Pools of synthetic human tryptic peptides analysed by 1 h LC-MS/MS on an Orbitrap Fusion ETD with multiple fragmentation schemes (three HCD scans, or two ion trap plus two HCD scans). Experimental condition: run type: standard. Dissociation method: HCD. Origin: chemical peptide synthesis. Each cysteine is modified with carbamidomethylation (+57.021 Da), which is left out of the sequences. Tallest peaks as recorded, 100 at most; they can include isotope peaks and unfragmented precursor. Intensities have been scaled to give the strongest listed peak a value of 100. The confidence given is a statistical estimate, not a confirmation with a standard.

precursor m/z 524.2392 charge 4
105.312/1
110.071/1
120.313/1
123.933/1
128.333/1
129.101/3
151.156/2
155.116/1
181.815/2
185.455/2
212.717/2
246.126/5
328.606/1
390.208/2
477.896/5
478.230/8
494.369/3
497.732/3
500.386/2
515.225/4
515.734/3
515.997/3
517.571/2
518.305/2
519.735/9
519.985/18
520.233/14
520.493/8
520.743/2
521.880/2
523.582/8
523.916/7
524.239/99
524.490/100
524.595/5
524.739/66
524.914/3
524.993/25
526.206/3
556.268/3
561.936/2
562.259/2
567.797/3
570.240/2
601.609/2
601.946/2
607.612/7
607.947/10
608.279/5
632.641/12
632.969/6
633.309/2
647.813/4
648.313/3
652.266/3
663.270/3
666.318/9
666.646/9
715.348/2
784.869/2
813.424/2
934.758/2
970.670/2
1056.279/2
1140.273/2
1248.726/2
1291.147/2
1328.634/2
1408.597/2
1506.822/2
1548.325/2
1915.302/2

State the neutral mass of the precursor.
Neutral mass = 4 × (m/z − 1.00728) = 2092.928 Da.

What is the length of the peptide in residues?
Residue count: 18.

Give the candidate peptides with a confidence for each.
CIHDHHCGSQASSVKQSR (prob. 99%)

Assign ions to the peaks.
110.071: immonium H
246.126: a2
390.208: y3
477.896: y13 3+
478.230: y13 3+ 13C
518.305: y4
519.735: precursor-H2O 4+
519.985: precursor-NH3 4+
520.233: precursor-NH3 4+ 13C
524.239: precursor 4+
524.490: precursor 4+ 13C
524.739: precursor 4+ 13C2
524.993: precursor 4+ 13C3
526.206: b4
561.936: y15 3+
567.797: y11 2+
607.612: y16 3+
607.947: y16 3+ 13C
608.279: y16 3+ 13C2
647.813: y12 2+
648.313: y12 2+ 13C
652.266: b11 2+
663.270: b5
784.869: y14 2+